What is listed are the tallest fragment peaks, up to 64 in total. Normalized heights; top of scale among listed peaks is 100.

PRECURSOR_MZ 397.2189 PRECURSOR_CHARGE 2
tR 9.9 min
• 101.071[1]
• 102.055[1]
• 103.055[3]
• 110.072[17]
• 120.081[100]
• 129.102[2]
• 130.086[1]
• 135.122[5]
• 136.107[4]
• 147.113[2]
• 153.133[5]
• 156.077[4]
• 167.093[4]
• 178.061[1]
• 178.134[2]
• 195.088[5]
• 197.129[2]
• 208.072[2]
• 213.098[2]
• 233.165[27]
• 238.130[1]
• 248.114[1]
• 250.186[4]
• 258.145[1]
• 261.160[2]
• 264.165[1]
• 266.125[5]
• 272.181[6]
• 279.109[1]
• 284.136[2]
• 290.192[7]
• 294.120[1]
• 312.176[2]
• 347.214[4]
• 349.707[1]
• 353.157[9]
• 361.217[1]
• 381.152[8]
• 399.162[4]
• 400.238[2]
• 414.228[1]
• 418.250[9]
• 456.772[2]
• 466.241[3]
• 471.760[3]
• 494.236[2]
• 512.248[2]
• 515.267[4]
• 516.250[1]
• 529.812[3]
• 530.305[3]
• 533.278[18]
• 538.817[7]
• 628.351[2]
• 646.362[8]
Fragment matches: imm F = 120.081, a2 = 233.165, y5 = 533.278, imm H = 110.072, y4 = 418.250, internal DAGH = 381.152, y6 = 646.362, y2 = 290.192, y2-H2O = 272.181, internal GH = 195.088, y1-H2O = 135.122, y1 = 153.133, internal AGH = 266.125, y5-H2O = 515.267, y3 = 347.214, internal GH-CO = 167.093, y1-NH3 = 136.107, y4-H2O = 400.238, b2 = 261.160, y6-H2O = 628.351, y5-NH3 = 516.250
Rank 1: FLDAGHK(+6.02)
ID confidence: confident
Modifications: a heavy SILAC label on K7
Elemental formula: C30[13C]6H54N10O10
Calculated monoisotopic mass: 792.4226 Da
Mass error: +0.9 ppm
Explained intensity: 76%
Protein: Protein disulfide-isomerase A3 (Pdia3, P27773)
Protein positions: 290-296
Species: Mus musculus
Neutral mass: 792.423 Da

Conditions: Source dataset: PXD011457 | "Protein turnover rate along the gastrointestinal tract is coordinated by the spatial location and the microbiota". The sample under study is from Mus musculus. Protein digestion was performed with trypsin. Fragmented using HCD.